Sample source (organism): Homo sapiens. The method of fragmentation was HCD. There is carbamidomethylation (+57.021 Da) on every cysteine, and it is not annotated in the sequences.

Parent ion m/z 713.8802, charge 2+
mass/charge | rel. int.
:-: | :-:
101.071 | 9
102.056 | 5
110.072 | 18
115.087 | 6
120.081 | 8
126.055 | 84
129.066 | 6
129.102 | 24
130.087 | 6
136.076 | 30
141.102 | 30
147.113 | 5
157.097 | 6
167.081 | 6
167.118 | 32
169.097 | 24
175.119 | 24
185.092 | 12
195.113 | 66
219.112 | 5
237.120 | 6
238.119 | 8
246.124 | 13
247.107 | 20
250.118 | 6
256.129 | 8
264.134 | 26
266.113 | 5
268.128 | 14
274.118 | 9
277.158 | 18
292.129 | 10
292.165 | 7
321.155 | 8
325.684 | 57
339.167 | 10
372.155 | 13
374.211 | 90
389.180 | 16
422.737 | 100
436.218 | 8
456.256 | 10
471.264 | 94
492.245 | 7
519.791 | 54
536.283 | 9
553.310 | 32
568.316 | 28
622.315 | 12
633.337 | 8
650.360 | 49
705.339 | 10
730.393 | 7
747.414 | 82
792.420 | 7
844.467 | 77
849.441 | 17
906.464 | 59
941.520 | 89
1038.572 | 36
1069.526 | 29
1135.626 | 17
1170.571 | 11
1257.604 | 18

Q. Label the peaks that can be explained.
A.
| m/z | ion |
|---|---|
| 175.119 | y1 |
| 456.256 | y4 |
| 553.310 | y5 |
| 650.360 | y6 |
| 325.684 | y6++ |
| 747.414 | y7 |
| 374.211 | y7++ |
| 844.467 | y8 |
| 422.737 | y8++ |
| 941.520 | y9 |
| 471.264 | y9++ |
| 1038.572 | y10 |
| 519.791 | y10++ |
| 1135.626 | y11 |
| 568.316 | y11++ |
| 292.129 | b2 |
| 389.180 | b3 |
| 536.283 | y5-NH3 |
| 633.337 | y6-NH3 |
| 730.393 | y7-NH3 |
| 274.118 | b2-H2O |
| 372.155 | b3-NH3 |
| 101.071 | a1 |
| 264.134 | a2 |
| 157.097 | internal PS-CO |
| 167.081 | internal PS-H2O |
| 167.118 | internal PP-CO |
| 185.092 | internal PS |
| 195.113 | internal PP |
| 292.165 | internal PPP |
| 136.076 | Imm-Y |

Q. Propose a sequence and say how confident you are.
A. QYPPPPPPPPPSR, secure

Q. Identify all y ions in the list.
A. y1, y4, y5, y6, y7, y8, y9, y10 and y11.